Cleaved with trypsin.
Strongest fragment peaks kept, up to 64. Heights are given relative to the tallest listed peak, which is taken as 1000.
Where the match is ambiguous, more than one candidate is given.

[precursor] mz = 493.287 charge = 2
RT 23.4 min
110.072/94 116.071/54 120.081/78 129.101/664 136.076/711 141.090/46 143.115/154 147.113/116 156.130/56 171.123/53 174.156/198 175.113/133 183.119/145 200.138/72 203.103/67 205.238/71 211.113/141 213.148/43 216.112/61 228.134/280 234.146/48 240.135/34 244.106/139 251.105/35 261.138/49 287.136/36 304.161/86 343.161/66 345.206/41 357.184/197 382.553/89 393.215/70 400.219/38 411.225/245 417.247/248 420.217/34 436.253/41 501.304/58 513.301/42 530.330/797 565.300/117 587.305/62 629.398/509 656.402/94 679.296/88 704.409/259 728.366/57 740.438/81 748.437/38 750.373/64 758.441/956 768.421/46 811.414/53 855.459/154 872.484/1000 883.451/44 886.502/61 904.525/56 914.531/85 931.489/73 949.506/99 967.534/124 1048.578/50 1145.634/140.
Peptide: INEVLLER 99%
Theoretical neutral mass: 984.5604 Da
Matched intensity: 43%
Bonds covered: 6 of 7
Residues the ladder does not order: E7-R8
Identified fragments: 304.161 y2, 417.247 y3, 530.330 y4, 629.398 y5, 758.441 y6, 872.484 y7, 228.134 b2, 287.136 y2-NH3, 400.219 y3-NH3, 513.301 y4-NH3, 855.459 y7-NH3, 200.138 a2, 343.161 int NEV